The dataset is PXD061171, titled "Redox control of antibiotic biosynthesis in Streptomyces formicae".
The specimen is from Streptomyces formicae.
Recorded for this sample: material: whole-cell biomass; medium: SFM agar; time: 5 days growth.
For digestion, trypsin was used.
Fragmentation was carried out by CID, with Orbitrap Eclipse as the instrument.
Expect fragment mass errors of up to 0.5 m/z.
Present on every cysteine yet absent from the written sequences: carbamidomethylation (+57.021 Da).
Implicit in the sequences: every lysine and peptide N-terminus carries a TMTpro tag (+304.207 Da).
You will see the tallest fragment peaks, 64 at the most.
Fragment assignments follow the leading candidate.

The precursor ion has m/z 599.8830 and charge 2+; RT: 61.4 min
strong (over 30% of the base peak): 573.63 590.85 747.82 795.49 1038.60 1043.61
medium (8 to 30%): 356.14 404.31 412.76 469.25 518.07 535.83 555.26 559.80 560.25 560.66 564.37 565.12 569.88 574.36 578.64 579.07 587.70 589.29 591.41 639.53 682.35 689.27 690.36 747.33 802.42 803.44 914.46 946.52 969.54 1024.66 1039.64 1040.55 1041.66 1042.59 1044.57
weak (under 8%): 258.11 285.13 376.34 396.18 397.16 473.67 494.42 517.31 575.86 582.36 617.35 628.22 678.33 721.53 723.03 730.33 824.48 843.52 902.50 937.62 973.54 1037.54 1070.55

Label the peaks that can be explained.
682.35 y6, 795.49 y7, 404.31 b1, 517.31 b2, 574.36 b3, 824.48 b5, 937.62 b6, 1024.66 b7, 376.34 a1, 590.85 precursor-H2O++

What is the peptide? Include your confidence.
VLGHIISR - 99%